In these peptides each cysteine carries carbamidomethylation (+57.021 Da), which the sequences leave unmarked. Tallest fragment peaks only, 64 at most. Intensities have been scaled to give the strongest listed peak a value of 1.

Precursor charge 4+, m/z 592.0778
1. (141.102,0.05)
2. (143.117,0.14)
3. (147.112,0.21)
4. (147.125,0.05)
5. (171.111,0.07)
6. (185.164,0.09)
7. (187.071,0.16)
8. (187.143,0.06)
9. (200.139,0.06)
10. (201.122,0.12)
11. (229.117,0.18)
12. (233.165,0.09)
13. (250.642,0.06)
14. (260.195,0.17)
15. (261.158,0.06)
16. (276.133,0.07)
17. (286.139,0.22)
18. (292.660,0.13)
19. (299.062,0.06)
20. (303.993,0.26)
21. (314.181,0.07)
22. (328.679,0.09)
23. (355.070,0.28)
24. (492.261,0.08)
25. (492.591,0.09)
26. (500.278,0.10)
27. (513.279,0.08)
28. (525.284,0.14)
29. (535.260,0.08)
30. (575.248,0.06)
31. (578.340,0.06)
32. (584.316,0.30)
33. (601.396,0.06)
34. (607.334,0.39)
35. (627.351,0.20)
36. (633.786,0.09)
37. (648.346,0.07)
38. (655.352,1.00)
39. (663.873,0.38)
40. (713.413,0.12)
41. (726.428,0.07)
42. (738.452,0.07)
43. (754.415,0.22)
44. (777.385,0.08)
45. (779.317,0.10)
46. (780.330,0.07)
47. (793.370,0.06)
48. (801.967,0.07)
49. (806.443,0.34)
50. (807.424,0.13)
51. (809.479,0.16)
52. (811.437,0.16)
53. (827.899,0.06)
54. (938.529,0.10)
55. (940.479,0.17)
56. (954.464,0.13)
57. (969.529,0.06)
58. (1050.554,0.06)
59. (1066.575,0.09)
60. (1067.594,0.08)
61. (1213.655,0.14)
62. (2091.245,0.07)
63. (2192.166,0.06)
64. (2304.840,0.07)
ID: QRVEAAVGEVLFQEAHEVILK (prob. 95%)
Modifications: none
Elemental formula: C106H173N29O32
Calculated monoisotopic mass: 2364.2801 Da
Cleavages seen: 16 of 20
Protein's organism: Bos taurus
Measured neutral mass: 2364.282 Da
Order not fixed by the main ion series: Q1-E4, E17-V18
Annotation: AV-CO internal at 143.117, y1 at 147.112, AV internal at 171.111, GE internal at 187.071, y3 2+ at 187.143, VE-CO internal at 201.122, VE internal at 229.117, LF-CO internal at 233.165, y2 at 260.195, LF internal at 261.158, FQ internal at 276.133, VGE internal at 286.139, b5 2+ at 292.660, b4 at 513.279, y9-NH3 2+ at 525.284, b5 at 584.316, y5 at 601.396, y10 2+ at 607.334, a6 at 627.351, b6 at 655.352, y11 2+ at 663.873, y12 2+ at 713.413, a7 at 726.428, y6 at 738.452, b7 at 754.415, y14 2+ at 806.443, y7 at 809.479, b8 at 811.437, y8 at 938.529, b9 at 940.479, y9 at 1066.575, y10 at 1213.655

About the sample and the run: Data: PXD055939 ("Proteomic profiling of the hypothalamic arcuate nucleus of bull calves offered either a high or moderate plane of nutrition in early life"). Source organism: Bos taurus. The sample: material: hypothalamic arcuate nucleus. The protease used was trypsin. Mass spectrometer: Q Exactive HF. Fragmentation method: HCD.